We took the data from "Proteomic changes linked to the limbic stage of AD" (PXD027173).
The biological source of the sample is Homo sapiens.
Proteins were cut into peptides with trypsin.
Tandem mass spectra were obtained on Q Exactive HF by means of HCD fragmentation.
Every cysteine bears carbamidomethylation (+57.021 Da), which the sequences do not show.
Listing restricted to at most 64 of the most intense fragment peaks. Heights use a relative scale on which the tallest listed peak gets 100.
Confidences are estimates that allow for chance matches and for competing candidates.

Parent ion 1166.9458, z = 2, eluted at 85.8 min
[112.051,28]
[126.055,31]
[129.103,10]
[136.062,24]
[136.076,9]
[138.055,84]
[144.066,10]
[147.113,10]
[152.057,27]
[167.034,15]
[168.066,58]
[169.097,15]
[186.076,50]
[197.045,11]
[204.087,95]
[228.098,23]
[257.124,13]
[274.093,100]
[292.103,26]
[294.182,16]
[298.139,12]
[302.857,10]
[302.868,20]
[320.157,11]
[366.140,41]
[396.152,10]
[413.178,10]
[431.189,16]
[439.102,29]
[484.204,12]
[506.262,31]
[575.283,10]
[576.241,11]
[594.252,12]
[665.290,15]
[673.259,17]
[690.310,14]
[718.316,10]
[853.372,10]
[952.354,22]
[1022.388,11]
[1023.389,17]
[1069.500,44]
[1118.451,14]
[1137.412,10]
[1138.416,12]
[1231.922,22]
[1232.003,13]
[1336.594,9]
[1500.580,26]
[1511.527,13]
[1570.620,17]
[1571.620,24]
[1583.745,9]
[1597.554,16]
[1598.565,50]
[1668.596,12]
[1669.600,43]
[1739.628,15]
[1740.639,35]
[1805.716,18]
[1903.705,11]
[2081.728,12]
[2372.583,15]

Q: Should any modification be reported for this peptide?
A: Yes, specifically phosphorylation on S17.

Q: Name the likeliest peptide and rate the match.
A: SSAGQYAASDEEDAYDS[Phospho]PDFK
Match confidence: near certain, 99%

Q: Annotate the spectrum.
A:
129.10	y1-H2O
136.08	imm Y
147.11	y1
228.10	b3-H2O
257.12	internal-AGQ
294.18	y2
413.18	b5-H2O
431.19	b5
506.26	y4
575.28	y5-H3PO4
576.24	b6-H2O
594.25	b6
665.29	b7
673.26	y5
690.31	y6-H3PO4
718.32	b8-H2O
853.37	y7-H3PO4
1022.39	y8
1137.41	y9
1138.42	y9 M+1
1570.62	y14-H3PO4
1571.62	y14-H3PO4 M+1
1597.55	y13
1668.60	y14
1739.63	y15

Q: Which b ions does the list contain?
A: b5, b6 and b7.